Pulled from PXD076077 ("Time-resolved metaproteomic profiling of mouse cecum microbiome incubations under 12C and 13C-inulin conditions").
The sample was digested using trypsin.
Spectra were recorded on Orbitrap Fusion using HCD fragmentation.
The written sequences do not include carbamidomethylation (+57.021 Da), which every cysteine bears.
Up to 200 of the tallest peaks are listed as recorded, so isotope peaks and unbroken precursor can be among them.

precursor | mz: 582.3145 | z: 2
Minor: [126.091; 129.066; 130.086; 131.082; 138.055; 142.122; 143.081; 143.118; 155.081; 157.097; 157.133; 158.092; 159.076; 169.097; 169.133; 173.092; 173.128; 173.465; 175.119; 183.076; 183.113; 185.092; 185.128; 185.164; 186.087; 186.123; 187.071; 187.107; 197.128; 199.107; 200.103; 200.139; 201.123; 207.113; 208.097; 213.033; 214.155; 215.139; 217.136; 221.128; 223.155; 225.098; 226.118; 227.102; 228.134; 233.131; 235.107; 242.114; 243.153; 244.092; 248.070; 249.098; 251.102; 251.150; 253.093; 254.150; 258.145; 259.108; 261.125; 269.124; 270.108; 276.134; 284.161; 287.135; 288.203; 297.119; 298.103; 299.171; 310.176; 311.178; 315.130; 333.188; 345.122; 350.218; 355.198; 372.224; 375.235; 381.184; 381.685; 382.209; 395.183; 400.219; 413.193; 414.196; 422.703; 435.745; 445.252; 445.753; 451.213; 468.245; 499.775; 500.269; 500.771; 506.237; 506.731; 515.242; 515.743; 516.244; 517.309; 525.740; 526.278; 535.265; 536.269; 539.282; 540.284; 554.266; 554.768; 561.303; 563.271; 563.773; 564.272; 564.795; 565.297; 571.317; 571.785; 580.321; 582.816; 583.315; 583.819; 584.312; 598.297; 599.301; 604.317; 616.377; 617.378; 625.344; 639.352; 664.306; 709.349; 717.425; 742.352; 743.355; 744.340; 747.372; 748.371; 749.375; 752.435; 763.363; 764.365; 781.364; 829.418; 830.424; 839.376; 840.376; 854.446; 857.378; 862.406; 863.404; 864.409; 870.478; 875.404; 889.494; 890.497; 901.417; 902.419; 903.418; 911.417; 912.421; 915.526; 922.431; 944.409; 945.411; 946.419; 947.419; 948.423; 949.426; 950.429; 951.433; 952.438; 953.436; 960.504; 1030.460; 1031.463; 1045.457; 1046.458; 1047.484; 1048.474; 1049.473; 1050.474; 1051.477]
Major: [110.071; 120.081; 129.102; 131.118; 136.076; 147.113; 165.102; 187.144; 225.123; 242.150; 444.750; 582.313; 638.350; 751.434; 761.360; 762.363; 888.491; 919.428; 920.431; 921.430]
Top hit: FQHLVAGTYK [0.99]
Monoisotopic mass: 1162.6135 Da; Error: +0.8 ppm; Matched intensity: 27%; Backbone bonds with an ion: 7 of 9; Neutral mass: 1162.614 Da
Identified fragments:
147.11  y1
310.18  y2
468.25  y4
539.28  y5
638.35  y6
751.43  y7
888.49  y8
444.75  y8++
276.13  b2
413.19  b3
526.28  b4
625.34  b5
854.45  b8
129.10  y1-H2O
130.09  y1-NH3
870.48  y8-H2O
435.75  y8-H2O++
499.78  y9-H2O++
500.27  y9-NH3++
259.11  b2-NH3
395.18  b3-H2O
582.31  p++
228.13  VAG internal
350.22  HLV internal
110.07  imm(H)
120.08  imm(F)
136.08  imm(Y)
311.18  y2 13C
414.20  b3 13C
445.25  y8++ 13C
445.75  y8++ 13C2
500.77  y9-NH3++ 13C
540.28  y5 13C
582.82  p++ 13C
583.32  p++ 13C2
583.82  p++ 13C3
639.35  y6 13C
752.44  y7 13C
889.49  y8 13C
890.50  y8 13C2
Probable second peptide in the scan: LQGTPECSLR [z=2] - y1 175.12, b2 242.15, y2 288.20, b3 299.17, y3 375.24, b4 400.22, y4 535.27, y5 664.31, y6 761.36, y7 862.41, y8 919.43, y9 1047.48